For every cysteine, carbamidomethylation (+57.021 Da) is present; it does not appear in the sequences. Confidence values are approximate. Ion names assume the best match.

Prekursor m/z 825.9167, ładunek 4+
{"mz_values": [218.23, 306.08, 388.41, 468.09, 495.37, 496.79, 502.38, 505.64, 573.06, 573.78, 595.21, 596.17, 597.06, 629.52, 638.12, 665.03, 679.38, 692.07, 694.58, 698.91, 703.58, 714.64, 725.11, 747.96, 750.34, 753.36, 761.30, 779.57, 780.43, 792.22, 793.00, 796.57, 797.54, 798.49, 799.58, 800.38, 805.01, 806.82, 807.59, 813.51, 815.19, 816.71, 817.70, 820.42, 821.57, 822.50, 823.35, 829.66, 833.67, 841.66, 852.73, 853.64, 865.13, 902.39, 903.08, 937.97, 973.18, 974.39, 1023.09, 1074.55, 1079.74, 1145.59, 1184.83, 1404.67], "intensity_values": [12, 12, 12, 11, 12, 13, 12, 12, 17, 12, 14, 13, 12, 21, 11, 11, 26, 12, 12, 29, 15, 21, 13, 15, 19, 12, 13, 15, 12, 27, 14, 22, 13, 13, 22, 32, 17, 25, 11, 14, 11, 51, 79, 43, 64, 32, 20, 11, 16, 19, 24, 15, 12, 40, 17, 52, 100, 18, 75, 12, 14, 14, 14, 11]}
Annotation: y2 +AK (218.23) | y4 +AV (388.41) | y13 (1404.67) | y16^2 +AEV (852.73) | y17^2 +V (902.39) | y18^2 +A (937.97) | y19^2 +A (973.18) | b3 +SFA (306.08) | b16^2 (750.34) | b17^2 +V (799.58) | prec-H2O^4 (821.57)
Proposed sequence: SFAAENGPALDAIVAAVAEVDAWAKDNTDAVAK - 90%
Modified residues: none
Formula: C145H226N38O50
Precursor mass error: +2.0 ppm
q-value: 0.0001
Organism: Methylorubrum extorquens
Neutral mass: 3299.638 Da
Order not shown by the fragments: S1-A3, A4-V14, A18-V20, D21-D29, A30-V31, A32-K33

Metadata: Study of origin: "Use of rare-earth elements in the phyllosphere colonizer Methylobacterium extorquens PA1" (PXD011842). The specimen is from Methylorubrum extorquens PA1. The sample: strain: PA1; material: bacterial cells; setting: in planta (Arabidopsis thaliana phyllosphere). Protein digestion was performed with trypsin. MS2 spectra: HCD, acquired on Orbitrap Fusion. Expect fragment mass errors of up to 0.5 m/z.